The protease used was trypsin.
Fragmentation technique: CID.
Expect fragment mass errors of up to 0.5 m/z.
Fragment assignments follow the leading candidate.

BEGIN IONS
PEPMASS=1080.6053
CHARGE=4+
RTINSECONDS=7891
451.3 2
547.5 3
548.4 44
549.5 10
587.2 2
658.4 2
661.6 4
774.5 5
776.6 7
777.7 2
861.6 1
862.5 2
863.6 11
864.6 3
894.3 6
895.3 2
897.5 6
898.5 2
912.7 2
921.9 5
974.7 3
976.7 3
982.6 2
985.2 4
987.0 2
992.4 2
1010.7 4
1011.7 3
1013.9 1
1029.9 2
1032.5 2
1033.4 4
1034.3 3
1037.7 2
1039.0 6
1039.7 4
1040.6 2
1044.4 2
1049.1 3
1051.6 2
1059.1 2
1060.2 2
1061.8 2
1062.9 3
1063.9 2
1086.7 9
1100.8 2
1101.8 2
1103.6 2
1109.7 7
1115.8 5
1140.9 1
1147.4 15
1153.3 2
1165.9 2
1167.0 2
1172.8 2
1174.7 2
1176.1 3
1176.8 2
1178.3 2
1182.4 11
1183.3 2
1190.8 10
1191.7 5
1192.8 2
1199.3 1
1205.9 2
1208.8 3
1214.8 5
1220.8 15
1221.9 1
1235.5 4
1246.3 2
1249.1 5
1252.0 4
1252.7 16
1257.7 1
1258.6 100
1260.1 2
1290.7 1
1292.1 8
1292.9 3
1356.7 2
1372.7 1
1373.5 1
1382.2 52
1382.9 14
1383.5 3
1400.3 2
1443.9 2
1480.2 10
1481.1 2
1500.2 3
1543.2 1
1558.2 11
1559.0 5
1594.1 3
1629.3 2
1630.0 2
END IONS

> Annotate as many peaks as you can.
y1: 451.3
y2: 548.4
y2 iso1: 549.5
y3: 661.6
b5: 774.5
y4: 776.6
y4 iso1: 777.7
y5: 863.6
y5 iso1: 864.6
b7: 974.7
y6: 976.7
b17-H2O++: 985.2
y15++: 1060.2
b8: 1061.8
y16++: 1109.7
b9: 1190.8
b9 iso1: 1191.7
y18-H2O++: 1214.8
b21++: 1382.2
b23++: 1480.2
b25++: 1558.2

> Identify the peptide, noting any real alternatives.
[TMTpro]-DSPAVSLSEPATQQASLDVEK[TMTpro]PVGVAASLSDIPK[TMTpro] (prob. 0.99)

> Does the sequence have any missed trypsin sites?
None were missed.